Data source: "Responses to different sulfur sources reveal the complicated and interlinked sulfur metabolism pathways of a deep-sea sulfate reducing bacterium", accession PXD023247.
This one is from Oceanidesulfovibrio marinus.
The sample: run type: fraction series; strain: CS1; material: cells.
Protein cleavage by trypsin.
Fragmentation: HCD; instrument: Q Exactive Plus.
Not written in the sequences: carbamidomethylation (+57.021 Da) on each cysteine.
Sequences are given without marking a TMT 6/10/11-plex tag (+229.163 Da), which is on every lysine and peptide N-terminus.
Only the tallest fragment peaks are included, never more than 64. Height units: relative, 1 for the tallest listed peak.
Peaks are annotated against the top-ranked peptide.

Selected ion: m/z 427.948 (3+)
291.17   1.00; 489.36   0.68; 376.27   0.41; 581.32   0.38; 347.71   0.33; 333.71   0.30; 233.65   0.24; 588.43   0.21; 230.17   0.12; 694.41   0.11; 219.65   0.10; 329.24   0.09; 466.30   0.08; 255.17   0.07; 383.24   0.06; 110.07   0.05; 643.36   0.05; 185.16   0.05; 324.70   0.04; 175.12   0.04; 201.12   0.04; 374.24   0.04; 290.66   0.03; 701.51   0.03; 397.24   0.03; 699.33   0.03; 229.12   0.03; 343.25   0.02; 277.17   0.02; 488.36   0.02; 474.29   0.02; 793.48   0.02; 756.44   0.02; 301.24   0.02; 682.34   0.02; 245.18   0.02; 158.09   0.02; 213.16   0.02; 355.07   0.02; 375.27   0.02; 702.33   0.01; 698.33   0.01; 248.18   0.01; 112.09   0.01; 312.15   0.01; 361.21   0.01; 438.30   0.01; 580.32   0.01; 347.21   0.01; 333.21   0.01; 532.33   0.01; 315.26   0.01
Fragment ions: y1 at 376.27, y2 at 489.36, y2^2 at 245.18, y3 at 588.43, y4 at 701.51, b1 at 329.24, b2 at 466.30, b2^2 at 233.65, b3 at 581.32, b3^2 at 291.17, b4 at 694.41, b4^2 at 347.71, b5 at 793.48, b5^2 at 397.24, a1 at 301.24, a2 at 438.30, int. LV-CO at 185.16, int. DL-CO at 201.12, int. LV at 213.16, int. DL at 229.12, immonium H at 110.07, cleaved tag at 230.17
Top hit: VHDLVLK - very high
Formula: C54[13C]8H106N12[15N]2O14
Theoretical neutral mass: 1280.8222 Da
Backbone bonds with an ion: 6 of 6
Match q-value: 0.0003
Source protein: Flippase-like domain-containing protein (DQK91_09335, A0A6P1ZJH4)
Protein positions: 167-173
Organism: Oceanidesulfovibrio marinus
Measured neutral mass: 1280.822 Da